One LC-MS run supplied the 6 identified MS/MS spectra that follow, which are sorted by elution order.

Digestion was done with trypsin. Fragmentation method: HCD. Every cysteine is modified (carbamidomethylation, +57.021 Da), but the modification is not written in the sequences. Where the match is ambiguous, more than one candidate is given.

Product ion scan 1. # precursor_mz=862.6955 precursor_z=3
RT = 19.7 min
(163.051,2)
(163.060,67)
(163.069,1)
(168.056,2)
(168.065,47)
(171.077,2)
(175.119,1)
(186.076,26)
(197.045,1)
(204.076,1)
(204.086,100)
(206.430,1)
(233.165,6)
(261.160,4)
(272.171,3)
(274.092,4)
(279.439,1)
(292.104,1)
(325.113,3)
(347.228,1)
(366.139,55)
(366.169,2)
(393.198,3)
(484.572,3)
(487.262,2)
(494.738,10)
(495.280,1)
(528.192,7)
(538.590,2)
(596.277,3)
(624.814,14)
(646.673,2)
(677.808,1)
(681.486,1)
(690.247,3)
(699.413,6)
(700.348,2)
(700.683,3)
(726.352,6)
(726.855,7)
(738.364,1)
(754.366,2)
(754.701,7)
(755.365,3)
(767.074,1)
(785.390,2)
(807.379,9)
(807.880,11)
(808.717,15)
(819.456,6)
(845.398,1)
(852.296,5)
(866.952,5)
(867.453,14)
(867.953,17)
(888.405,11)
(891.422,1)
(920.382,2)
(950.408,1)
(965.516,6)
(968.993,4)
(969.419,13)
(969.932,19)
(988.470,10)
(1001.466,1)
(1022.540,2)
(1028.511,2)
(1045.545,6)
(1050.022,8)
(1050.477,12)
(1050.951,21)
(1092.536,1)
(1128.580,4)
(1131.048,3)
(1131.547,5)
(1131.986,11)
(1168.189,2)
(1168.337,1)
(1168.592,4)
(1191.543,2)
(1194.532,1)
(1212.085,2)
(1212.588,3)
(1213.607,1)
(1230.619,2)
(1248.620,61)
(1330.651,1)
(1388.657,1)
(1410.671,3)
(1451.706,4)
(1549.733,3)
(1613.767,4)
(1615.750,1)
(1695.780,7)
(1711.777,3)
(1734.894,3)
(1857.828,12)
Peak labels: 168.065: HexNAc-2H2O oxonium | 175.119: y1 | 186.076: HexNAc-H2O oxonium | 204.086: HexNAc oxonium | 233.165: a2 | 261.160: b2 | 272.171: y2 | 366.139: HexHexNAc oxonium | 393.198: y8²⁺ | 484.572: Y2³⁺ | 487.262: y5 | 528.192: Hex2HexNAc oxonium | 538.590: Y3³⁺ | 624.814: Y1²⁺ | 726.352: Y2²⁺ | 726.855: Y2²⁺ M+1 | 785.390: y8 | 807.379: Y3²⁺ | 807.880: Y3²⁺ M+1 | 888.405: Y4²⁺ | 1045.545: Y0 | 1248.620: Y1 | 1451.706: Y2 | 1613.767: Y3
Best hit: FLPSNGSAPR carrying about 1541 Da of N-glycan of unsettled composition [0.90]

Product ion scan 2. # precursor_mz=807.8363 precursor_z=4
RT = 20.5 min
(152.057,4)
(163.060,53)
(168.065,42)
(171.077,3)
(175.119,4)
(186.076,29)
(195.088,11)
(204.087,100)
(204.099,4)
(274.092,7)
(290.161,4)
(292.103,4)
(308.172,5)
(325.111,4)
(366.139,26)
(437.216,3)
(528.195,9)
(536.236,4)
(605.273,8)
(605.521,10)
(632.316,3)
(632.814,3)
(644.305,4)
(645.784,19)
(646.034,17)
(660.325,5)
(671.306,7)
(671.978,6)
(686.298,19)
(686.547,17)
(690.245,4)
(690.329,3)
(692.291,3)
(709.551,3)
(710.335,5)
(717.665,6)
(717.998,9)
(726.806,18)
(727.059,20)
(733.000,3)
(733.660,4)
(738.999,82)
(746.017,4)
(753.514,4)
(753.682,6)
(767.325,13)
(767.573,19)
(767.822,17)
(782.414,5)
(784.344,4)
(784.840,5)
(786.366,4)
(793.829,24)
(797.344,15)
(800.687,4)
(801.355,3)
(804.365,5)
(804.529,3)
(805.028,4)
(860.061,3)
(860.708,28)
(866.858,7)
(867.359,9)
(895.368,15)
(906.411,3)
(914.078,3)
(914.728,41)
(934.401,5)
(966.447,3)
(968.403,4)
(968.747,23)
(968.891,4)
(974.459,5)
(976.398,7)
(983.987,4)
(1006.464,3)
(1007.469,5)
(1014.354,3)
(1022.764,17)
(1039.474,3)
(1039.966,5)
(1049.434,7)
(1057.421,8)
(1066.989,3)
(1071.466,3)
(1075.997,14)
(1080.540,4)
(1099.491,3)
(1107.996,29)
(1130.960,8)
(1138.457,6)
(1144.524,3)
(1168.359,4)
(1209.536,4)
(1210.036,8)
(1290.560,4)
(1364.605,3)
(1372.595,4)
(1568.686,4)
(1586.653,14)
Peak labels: 168.065: HexNAc-2H2O oxonium | 175.119: y1 | 186.076: HexNAc-H2O oxonium | 195.088: b2 | 204.087: HexNAc oxonium | 290.161: b3-H2O | 308.172: b3 | 366.139: HexHexNAc oxonium | 437.216: b4 | 528.195: Hex2HexNAc oxonium | 536.236: b10²⁺ | 605.273: Y2⁴⁺ | 605.521: Y2⁴⁺ M+1 | 645.784: Y3⁴⁺ | 646.034: Y3⁴⁺ M+1 | 671.306: Y0³⁺ | 686.298: b13-H2O²⁺ | 726.806: Y5⁴⁺ | 727.059: Y5⁴⁺ M+1 | 738.999: Y1³⁺ | 797.344: b8 | 860.708: Y3³⁺ | 906.411: a9 | 914.728: Y4³⁺ | 934.401: b9 | 968.747: Y5³⁺ | 1006.464: Y0²⁺ | 1071.466: b10 | 1107.996: Y1²⁺ | 1209.536: Y2²⁺ | 1210.036: Y2²⁺ M+1 | 1290.560: Y3²⁺
Best hit: HGLESASDHHGNFSITM[+15.9949]R plus an N-glycan near 1216 Da; its composition is open [0.90]

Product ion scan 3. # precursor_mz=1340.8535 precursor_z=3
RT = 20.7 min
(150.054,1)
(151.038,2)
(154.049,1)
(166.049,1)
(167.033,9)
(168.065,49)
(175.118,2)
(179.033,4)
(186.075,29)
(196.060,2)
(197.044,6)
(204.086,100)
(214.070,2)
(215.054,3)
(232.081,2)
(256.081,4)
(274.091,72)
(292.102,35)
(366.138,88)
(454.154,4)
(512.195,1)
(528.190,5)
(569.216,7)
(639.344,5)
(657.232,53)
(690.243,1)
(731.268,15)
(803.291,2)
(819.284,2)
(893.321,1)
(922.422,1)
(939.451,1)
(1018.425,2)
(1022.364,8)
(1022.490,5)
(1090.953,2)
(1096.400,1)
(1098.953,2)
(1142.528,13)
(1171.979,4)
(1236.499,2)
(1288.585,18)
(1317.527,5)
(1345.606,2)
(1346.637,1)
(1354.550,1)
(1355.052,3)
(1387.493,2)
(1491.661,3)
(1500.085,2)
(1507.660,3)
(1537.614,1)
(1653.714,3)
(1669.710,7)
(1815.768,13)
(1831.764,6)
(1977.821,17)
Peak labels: 168.065: HexNAc-2H2O oxonium | 175.118: y1 | 186.075: HexNAc-H2O oxonium | 204.086: HexNAc oxonium | 274.091: NeuAc-H2O oxonium | 292.102: NeuAc oxonium | 366.138: HexHexNAc oxonium | 512.195: HexHexNAcFuc oxonium | 528.190: Hex2HexNAc oxonium | 639.344: y5 | 657.232: HexHexNAcNeuAc oxonium | 939.451: Y0 | 1142.528: Y1 | 1288.585: Y1+Fuc | 1345.606: Y2 | 1491.661: Y2+Fuc | 1507.660: Y3 | 1669.710: Y4 | 1831.764: Y5
Best hit: AN[+3081.0947]DTSYIR [0.90]
Monoisotopic mass: 4019.5405 Da

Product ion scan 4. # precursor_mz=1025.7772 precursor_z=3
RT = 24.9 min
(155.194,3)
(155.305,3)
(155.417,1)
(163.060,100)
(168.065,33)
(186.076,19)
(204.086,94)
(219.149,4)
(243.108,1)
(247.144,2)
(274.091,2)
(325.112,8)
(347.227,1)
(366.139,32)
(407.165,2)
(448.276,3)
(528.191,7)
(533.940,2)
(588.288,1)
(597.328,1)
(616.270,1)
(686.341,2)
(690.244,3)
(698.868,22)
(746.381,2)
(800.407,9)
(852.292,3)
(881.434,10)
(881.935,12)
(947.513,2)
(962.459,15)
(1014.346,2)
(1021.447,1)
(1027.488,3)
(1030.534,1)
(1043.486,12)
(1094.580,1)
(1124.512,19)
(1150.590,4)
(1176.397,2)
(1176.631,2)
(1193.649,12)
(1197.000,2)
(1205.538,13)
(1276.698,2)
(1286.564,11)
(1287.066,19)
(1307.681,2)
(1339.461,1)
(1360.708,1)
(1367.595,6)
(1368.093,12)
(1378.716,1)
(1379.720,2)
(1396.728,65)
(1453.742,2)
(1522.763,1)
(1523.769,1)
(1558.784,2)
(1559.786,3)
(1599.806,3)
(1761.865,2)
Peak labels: 168.065: HexNAc-2H2O oxonium | 186.076: HexNAc-H2O oxonium | 204.086: HexNAc oxonium | 219.149: a2 | 243.108: internal QN | 247.144: b2 | 274.091: NeuAc-H2O oxonium | 347.227: y3 | 366.139: HexHexNAc oxonium | 448.276: y4 | 528.191: Hex2HexNAc oxonium | 533.940: Y2³⁺ | 597.328: Y0²⁺ | 616.270: b6-NH3 | 698.868: Y1²⁺ | 746.381: b7 | 800.407: Y2²⁺ | 881.434: Y3²⁺ | 881.935: Y3²⁺ M+1 | 947.513: y9 | 962.459: Y4²⁺ | 1043.486: Y5²⁺ | 1094.580: y10 | 1193.649: Y0 | 1396.728: Y1 | 1599.806: Y2 | 1761.865: Y3
Best hit: VFGSQNLTTVK carrying about 1882 Da of N-glycan of unsettled composition [0.90]

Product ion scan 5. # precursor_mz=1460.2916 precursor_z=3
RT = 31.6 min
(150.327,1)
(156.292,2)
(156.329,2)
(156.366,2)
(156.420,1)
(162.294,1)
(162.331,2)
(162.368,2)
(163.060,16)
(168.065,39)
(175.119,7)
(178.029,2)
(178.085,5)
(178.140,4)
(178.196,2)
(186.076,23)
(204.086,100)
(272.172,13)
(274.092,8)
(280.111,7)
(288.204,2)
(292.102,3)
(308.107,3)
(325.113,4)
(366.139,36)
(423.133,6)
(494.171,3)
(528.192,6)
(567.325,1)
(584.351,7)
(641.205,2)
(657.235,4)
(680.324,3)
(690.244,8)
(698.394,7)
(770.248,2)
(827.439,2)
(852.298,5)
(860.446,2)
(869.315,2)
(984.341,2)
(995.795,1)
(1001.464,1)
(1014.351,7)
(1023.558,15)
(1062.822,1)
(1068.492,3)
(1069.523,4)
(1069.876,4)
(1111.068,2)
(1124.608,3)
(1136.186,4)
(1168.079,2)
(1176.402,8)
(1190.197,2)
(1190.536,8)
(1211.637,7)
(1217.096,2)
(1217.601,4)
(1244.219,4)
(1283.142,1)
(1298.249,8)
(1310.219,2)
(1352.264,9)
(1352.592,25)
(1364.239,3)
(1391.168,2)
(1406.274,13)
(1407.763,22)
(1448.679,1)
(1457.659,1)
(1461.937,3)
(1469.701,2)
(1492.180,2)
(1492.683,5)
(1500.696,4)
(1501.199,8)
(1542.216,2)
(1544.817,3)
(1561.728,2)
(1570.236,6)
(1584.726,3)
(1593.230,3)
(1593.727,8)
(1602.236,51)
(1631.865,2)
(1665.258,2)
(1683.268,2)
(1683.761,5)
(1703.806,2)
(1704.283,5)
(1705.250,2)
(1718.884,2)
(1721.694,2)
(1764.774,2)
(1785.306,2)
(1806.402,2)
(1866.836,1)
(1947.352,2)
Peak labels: 168.065: HexNAc-2H2O oxonium | 175.119: y1 | 186.076: HexNAc-H2O oxonium | 204.086: HexNAc oxonium | 280.111: a2 | 288.204: y2 | 308.107: b2 | 366.139: HexHexNAc oxonium | 423.133: b3 | 494.171: b4 | 528.192: Hex2HexNAc oxonium | 567.325: y5-NH3 | 584.351: y5 | 641.205: b5 | 698.394: y6 | 770.248: b6 | 827.439: y7 | 869.315: b7 | 984.341: b8 | 1023.558: y9 | 1068.492: Y1³⁺ | 1124.608: y10 | 1136.186: Y2³⁺ | 1190.197: Y3³⁺ | 1190.536: Y3³⁺ M+1 | 1211.637: y11 | 1244.219: Y4³⁺ | 1407.763: y13 | 1500.696: Y0²⁺ | 1501.199: Y0²⁺ M+1 | 1544.817: y14 | 1602.236: Y1²⁺ | 1718.884: y16
Best hit: CFDAM[+15.9949]EVDALNSSHPVSTPVENPAQIR, glycosylated (about 1378 Da of glycan, composition uncertain) [0.90]

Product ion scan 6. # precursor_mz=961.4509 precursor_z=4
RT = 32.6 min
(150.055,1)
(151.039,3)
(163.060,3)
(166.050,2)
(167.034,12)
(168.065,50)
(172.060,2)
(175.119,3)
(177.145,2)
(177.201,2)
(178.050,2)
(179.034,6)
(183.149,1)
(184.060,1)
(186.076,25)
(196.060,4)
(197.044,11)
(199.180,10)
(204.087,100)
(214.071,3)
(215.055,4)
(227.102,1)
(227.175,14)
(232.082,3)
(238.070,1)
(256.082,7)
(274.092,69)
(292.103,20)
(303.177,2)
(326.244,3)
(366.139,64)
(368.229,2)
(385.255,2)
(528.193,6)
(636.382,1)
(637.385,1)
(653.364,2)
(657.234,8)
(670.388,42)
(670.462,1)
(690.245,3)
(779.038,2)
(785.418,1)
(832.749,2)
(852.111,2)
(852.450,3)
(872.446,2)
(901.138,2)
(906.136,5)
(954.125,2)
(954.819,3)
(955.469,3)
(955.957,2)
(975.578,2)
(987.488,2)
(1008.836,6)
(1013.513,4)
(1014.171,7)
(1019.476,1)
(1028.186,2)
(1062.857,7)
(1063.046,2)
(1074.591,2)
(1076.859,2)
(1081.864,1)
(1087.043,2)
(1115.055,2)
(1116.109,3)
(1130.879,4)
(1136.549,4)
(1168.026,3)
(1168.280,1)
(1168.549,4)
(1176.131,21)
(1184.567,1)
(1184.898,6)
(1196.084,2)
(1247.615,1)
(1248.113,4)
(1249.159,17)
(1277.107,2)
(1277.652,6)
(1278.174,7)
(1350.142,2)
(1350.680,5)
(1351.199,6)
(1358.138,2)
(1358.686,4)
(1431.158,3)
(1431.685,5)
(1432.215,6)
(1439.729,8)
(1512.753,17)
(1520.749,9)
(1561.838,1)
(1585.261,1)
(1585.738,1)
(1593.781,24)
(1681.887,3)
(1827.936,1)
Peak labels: 168.065: HexNAc-2H2O oxonium | 175.119: y1 | 186.076: HexNAc-H2O oxonium | 199.180: a2 | 204.087: HexNAc oxonium | 227.175: b2 | 274.092: NeuAc-H2O oxonium | 292.103: NeuAc oxonium | 326.244: b3 | 366.139: HexHexNAc oxonium | 368.229: y3-NH3 | 385.255: y3 | 528.193: Hex2HexNAc oxonium | 653.364: y6-NH3 | 657.234: HexHexNAcNeuAc oxonium | 670.388: y6 | 785.418: y7 | 852.111: Y2³⁺ | 852.450: Y2³⁺ M+1 | 872.446: y8 | 906.136: Y3³⁺ | 1014.171: Y5³⁺ | 1074.591: Y0²⁺ | 1176.131: Y1²⁺ | 1249.159: Y1+Fuc²⁺ | 1358.686: Y3²⁺ | 1439.729: Y4²⁺ | 1520.749: Y5²⁺
Best hit: IIVPLNNREN[+1694.6027]ISDPTSPLR [0.90]
Monoisotopic mass: 3841.7726 Da